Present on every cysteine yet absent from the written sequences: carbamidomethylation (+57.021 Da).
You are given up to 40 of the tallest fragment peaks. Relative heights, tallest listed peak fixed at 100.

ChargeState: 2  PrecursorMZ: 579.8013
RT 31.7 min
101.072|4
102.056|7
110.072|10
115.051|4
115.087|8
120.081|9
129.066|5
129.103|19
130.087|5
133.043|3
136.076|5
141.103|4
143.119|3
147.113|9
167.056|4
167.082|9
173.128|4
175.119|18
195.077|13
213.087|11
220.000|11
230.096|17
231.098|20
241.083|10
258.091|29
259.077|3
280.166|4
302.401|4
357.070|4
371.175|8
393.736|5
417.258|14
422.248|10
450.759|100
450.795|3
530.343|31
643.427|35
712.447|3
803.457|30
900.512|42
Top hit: EEPCLLK[GG]R - 0.99
Mods: a diglycine remnant of ubiquitin on K7; Calculated mass: 1157.5863 Da; Matched intensity: 68%; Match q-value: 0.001; Observed mass: 1157.588 Da
Ions assigned:
101.072|4 ?
102.056|7 a1
110.072|10 ?
115.051|4 ?
115.087|8 ?
120.081|9 ?
129.066|5 ?
129.103|19 ?
130.087|5 ?
133.043|3 Imm-C(cam)
136.076|5 ?
141.103|4 ?
143.119|3 ?
147.113|9 ?
167.056|4 ?
167.082|9 ?
173.128|4 ?
175.119|18 y1
195.077|13 ?
213.087|11 ?
220.000|11 ?
230.096|17 internal PC-CO
231.098|20 a2
241.083|10 b2-H2O
258.091|29 internal PC
259.077|3 ?
280.166|4 ?
302.401|4 ?
357.070|4 ?
371.175|8 internal PCL
393.736|5 ?
417.258|14 y2
422.248|10 ?
450.759|100 y6++
450.795|3 ?
530.343|31 y3
643.427|35 y4
712.447|3 ?
803.457|30 y5
900.512|42 y6

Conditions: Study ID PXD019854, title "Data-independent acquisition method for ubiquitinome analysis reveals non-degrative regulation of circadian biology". The sample was taken from Homo sapiens. Proteins were proteolysed with trypsin. These are HCD spectra acquired on Q Exactive.